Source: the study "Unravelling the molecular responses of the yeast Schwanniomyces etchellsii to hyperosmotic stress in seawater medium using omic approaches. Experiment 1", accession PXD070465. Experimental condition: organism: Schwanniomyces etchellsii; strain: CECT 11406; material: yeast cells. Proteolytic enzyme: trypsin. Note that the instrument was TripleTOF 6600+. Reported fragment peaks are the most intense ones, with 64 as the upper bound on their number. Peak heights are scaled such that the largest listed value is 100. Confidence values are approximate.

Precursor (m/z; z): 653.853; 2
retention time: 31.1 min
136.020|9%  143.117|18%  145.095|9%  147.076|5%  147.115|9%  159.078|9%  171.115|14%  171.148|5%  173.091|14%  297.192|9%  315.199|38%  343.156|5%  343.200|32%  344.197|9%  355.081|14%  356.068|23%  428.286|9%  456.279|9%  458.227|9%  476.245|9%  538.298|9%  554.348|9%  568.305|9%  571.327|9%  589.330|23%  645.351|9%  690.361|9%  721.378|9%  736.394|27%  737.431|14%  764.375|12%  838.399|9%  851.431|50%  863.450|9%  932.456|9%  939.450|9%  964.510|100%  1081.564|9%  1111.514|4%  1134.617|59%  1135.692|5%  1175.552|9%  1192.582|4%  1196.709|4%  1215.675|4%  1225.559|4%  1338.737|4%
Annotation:
143.117	internal GI-28
145.095	a2
147.115	y1
159.078	internal TG
171.115	internal GI
173.091	b2
343.200	b4
344.197	y3-18
428.286	a5
456.279	b5
458.227	y4-18
476.245	y4
571.327	y5-18
589.330	y5
645.351	p-17^2+
736.394	y6
851.431	y7
964.510	y8
1134.617	y10
Peptide candidates:
1) ATGILDFLNNTK, probability 99%
Chemical formula: C58H95N15O19
Explained intensity: 62%